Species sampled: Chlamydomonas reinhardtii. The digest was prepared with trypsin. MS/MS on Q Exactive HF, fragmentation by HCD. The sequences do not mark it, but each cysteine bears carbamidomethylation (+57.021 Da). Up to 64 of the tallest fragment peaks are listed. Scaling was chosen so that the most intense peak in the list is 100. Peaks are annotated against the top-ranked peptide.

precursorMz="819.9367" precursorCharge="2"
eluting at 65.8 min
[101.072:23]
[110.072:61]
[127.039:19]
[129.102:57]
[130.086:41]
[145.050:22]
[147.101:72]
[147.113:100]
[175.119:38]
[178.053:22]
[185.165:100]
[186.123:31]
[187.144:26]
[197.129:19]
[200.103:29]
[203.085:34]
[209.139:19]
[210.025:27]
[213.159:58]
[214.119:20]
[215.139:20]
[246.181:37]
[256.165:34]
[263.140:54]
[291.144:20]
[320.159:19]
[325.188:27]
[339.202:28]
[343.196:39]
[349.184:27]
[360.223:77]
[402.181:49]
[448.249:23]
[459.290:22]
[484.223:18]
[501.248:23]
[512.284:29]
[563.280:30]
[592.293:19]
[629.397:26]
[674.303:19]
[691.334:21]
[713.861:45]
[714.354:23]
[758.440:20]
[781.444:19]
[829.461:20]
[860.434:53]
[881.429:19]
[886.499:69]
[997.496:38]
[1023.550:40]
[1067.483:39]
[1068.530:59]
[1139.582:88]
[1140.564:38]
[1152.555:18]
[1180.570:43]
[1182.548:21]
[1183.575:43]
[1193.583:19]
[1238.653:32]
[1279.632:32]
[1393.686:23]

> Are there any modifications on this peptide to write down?
No, none to report.

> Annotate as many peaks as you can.
147.113 y1 +K, 246.181 y2 +V, 360.223 y3 +N, 459.290 y4 +V, 629.397 y6 +GL, 758.440 y7 +E, 829.461 y8 +A, 886.499 y9 +G, 1023.550 y10 +H, 512.284 y10^2, 1183.575 y11 +C, 592.293 y11^2, 713.861 y14^2 +GSV, 213.159 b2 +VI, 881.429 b9, 1067.483 b11 +EG, 1180.570 b12 +L, 1279.632 b13 +V, 1393.686 b14 +N, 129.102 y1-18, 130.086 y1-17, 343.196 y3-17, 339.202 b4-18, 185.165 a2, 186.123 int VN-28, 214.119 int VN, 110.072 immonium H

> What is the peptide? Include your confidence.
VIGSVCHGAEGLVNVK
Match confidence: very strong

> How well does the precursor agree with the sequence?
From the calculated m/z, 819.9352, an error of +1.8 ppm follows.

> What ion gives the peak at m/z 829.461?
Ion y8 is the peak at m/z 829.461: the last 8 residues (AEGLVNVK), charge 1+.

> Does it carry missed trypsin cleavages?
Zero.

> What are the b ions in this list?
b2, b9, b11, b12, b13 and b14.